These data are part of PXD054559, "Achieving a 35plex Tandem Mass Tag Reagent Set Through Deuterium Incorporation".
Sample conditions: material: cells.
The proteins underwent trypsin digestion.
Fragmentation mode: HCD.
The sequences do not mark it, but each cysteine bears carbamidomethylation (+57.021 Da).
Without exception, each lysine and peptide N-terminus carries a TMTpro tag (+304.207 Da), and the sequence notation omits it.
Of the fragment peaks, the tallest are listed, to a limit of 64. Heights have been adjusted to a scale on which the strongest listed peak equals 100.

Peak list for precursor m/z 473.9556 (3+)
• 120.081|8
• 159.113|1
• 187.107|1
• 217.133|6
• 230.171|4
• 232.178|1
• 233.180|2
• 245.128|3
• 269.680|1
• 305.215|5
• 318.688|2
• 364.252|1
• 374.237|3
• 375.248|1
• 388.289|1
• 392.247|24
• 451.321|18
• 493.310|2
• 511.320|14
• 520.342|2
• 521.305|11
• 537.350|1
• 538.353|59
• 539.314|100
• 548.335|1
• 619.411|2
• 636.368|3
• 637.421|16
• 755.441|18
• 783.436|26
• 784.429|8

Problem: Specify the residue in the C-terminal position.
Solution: Lysine [K].

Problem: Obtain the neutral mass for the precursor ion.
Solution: Using (m/z − 1.00728) × 3, the mass is 1418.845 Da.

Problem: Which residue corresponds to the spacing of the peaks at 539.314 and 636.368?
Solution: Difference 97.054, in line with proline (P) (residue mass 97.053).

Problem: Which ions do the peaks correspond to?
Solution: 120.081 (Imm-F) | 159.113 (internal-VS-28) | 187.107 (internal-VS) | 217.133 (internal-FP-28) | 245.128 (internal-FP) | 269.680 (y2^2) | 305.215 (tag ion) | 364.252 (a1) | 392.247 (b1) | 451.321 (y1) | 511.320 (a2) | 520.342 (y2-18) | 521.305 (b2-18) | 538.353 (y2) | 539.314 (b2) | 619.411 (y3-18) | 636.368 (b3) | 637.421 (y3) | 755.441 (a4) | 783.436 (b4)

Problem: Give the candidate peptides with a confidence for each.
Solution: SFPFVSK 99%

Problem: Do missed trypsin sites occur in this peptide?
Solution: No, none.

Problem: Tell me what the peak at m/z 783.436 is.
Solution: The ion observed at m/z 783.436 is b4. It represents the first 4 residues (SFPF), charge 1+.